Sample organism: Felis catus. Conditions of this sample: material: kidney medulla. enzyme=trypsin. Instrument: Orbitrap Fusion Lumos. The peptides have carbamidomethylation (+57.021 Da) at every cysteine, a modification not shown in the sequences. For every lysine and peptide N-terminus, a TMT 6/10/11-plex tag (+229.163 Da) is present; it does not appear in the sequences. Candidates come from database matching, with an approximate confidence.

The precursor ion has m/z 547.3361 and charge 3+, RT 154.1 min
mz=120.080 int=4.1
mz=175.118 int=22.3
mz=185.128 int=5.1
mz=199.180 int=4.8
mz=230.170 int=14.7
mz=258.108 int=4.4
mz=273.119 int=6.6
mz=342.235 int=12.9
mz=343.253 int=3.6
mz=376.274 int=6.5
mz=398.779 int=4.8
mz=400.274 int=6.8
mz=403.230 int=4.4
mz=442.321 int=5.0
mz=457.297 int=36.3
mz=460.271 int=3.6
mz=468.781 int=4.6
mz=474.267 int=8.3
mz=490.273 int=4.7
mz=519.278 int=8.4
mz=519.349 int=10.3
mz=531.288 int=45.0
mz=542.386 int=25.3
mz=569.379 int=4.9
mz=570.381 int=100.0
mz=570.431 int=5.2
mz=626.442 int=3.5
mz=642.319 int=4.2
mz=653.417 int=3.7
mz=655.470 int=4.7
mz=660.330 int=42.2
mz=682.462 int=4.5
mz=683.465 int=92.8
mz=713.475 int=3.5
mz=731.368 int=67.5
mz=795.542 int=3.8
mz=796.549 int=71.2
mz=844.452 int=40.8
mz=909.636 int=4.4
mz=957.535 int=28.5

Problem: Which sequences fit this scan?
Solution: LNIIIIAEGAIDR - 0.99

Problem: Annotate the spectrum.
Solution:
b3 570.381
b4 683.465
b5 796.549
y7 731.368
y5 531.288
y6 660.330
y8 844.452
b2 457.297
y9 957.535
a3 542.386
y1 175.118
cleaved tag 230.170
y4 474.267
y2-NH3 273.119
int IA 185.128
a4 655.470
y3 403.230
b6 909.636
int AEG 258.108
y6-H2O 642.319
b1 343.253

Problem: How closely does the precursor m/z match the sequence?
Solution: Using the theoretical m/z of 547.3363, one obtains an error of -0.4 ppm.

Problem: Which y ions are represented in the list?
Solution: y1, y3, y4, y5, y6, y7, y8 and y9.